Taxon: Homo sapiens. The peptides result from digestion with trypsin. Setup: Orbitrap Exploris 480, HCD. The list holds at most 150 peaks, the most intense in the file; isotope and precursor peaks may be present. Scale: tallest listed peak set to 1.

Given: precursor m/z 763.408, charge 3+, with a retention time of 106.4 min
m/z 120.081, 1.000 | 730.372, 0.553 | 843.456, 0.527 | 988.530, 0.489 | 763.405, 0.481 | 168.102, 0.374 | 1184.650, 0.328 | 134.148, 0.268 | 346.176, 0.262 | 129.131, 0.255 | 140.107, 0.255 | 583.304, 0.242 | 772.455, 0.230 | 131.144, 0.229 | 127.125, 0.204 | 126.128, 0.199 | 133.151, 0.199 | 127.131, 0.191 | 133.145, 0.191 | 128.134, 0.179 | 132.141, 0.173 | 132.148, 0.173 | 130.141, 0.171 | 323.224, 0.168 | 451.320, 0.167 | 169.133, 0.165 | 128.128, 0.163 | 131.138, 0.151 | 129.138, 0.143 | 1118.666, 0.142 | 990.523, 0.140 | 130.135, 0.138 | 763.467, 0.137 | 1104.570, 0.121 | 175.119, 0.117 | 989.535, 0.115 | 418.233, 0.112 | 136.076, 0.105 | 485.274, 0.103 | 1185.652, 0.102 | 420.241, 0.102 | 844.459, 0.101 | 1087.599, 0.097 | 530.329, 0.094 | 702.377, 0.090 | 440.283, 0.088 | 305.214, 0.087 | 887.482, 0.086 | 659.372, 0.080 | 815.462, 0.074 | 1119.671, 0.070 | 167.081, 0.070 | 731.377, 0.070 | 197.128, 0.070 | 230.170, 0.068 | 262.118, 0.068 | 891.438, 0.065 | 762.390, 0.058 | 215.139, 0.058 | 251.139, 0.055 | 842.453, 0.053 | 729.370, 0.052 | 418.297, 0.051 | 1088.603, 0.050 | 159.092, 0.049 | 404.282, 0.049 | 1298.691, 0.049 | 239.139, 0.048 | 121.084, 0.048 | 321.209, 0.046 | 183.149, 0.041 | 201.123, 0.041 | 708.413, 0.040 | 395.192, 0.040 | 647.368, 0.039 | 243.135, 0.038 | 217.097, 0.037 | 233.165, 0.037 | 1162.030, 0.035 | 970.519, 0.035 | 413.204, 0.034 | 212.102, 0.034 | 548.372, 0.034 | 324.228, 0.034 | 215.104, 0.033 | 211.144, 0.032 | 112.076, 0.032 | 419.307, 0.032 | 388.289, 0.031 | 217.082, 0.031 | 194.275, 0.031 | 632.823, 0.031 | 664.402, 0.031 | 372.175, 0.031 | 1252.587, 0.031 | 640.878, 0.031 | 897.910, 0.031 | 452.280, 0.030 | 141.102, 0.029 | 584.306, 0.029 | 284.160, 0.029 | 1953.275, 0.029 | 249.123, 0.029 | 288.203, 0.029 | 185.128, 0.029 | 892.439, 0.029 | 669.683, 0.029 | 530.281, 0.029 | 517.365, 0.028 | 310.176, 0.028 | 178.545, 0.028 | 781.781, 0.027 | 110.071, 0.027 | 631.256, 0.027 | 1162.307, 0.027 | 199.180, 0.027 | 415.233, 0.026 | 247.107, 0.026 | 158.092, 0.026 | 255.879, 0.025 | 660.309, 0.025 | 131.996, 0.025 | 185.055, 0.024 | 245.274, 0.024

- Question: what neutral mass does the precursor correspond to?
  The calculation (m/z − 1.00728) × 3 returns 2287.202 Da.

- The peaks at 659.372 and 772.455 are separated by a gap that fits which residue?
  A difference of 113.083 is observed; it matches leucine or isoleucine (L/I), residue mass 113.084.

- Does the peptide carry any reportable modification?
  Yes. To be listed: a TMTpro tag on the N-terminus.

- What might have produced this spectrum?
  1. [+304.2071]-DYFLFNPVTDIEEIIR (99%)

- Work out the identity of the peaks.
  y1 (175.12) | y2 (288.20) | y4 (530.33) | y5 (659.37) | y6 (772.46) | y7 (887.48) | y8 (988.53) | y9 (1087.60) | y10 (1184.65) | y11 (1298.69) | b1 (420.24) | b2 (583.30) | b3 (730.37) | b4 (843.46) | b5 (990.52) | b6 (1104.57) | y1-NH3 (158.09) | y8-H2O (970.52) | a3 (702.38) | a4 (815.46) | precursor+++ (763.41) | internal PV-CO (169.13) | internal PV (197.13) | internal VT (201.12) | internal NP (212.10) | internal IE-CO (215.14) | internal TD (217.08) | internal IE (243.14) | internal FN (262.12) | internal IEE (372.18) | internal PVTD (413.20) | Imm-F (120.08) | Imm-Y (136.08) | tag ion (305.21) | tag reporter (126.13) | tag reporter (127.13) | tag reporter (127.13) | tag reporter (128.13) | tag reporter (128.13) | tag reporter (129.13) | tag reporter (129.14) | tag reporter (130.14) | tag reporter (130.14) | tag reporter (131.14) | tag reporter (131.14) | tag reporter (132.14) | tag reporter (132.15) | tag reporter (133.15) | tag reporter (133.15) | tag reporter (134.15) | Imm-F iso1 (121.08) | b2 iso1 (584.31) | b3 iso1 (731.38) | b4 iso1 (844.46) | y8 iso1 (989.54) | y9 iso1 (1088.60) | y10 iso1 (1185.65)

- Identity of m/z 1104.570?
  The identity of the m/z 1104.570 peak is b6: the first 6 residues (DYFLFN), charge 1+.

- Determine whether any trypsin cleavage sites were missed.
  It has none.

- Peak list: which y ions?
  y1, y2, y4, y5, y6, y7, y8, y9, y10 and y11.